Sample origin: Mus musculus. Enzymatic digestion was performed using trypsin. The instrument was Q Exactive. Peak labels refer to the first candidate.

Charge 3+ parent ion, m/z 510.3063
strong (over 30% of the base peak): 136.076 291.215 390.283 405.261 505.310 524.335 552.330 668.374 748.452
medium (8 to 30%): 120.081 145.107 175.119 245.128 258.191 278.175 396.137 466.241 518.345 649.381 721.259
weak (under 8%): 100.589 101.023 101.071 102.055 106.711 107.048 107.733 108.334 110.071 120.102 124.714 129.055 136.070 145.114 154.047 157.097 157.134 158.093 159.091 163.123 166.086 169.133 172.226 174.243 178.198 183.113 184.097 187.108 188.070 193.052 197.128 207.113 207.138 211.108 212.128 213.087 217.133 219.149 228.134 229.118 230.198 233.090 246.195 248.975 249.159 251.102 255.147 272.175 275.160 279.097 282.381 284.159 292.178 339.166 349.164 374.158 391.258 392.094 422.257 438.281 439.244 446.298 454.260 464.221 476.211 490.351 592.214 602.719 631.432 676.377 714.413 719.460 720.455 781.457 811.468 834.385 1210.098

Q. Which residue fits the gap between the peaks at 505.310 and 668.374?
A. Delta = 163.064; match: tyrosine (Y) (residue mass 163.063).

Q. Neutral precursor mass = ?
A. Using (m/z − 1.00728) × 3, the mass is 1527.897 Da.

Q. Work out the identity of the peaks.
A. 120.081 is imm F; 136.076 is imm Y; 169.133 is internal PV-CO; 197.128 is internal PV; 217.133 is internal FP-CO; 230.198 is a1+; 245.128 is internal FP; 251.102 is internal YD-CO; 258.191 is b1+; 279.097 is internal YD; 291.215 is y1+; 390.283 is y2+; 405.261 is b2+; 505.310 is y3+; 524.335 is a3+; 552.330 is b3+; 649.381 is b4+; 668.374 is y4+; 720.455 is a5+; 748.452 is b5+; 781.457 is y5+

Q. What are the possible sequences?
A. (+144.10)-LFFPVIYDVK(+144.10)
How sure: 99%

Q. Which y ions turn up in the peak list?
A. y1, y2, y3, y4 and y5.

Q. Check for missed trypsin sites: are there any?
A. Count: 0.